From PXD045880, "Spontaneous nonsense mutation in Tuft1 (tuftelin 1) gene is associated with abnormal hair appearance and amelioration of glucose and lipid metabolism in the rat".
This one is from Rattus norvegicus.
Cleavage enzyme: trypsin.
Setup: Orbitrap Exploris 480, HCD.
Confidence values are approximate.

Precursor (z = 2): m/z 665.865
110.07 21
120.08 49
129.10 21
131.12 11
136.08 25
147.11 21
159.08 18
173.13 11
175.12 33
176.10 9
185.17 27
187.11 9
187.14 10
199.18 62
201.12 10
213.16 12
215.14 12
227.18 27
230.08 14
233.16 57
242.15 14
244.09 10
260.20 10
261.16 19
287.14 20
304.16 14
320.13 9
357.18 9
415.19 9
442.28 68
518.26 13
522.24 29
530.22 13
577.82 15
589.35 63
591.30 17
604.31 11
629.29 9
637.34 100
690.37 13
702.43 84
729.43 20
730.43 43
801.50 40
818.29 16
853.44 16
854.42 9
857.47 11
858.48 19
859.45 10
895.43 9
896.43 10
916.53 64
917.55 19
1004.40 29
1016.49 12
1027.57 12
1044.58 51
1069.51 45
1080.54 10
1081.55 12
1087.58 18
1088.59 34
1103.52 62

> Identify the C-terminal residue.
R (arginine).

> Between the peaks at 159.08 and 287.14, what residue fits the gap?
For a gap of 128.06, the match is glutamine (Q), with residue mass 128.06.

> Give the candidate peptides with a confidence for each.
TGQQDVLFPVAR
Estimated probability: 99%

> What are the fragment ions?
F immonium (120.08); b2 (159.08); y1 (175.12); b3 (287.14); b4 (415.19); y4 (442.28); b5 (530.22); y10-H2O 2+ (577.82); y5 (589.35); b6 (629.29); y6 (702.43); y7 (801.50); y8 (916.53); y9-NH3 (1027.57); y9 (1044.58)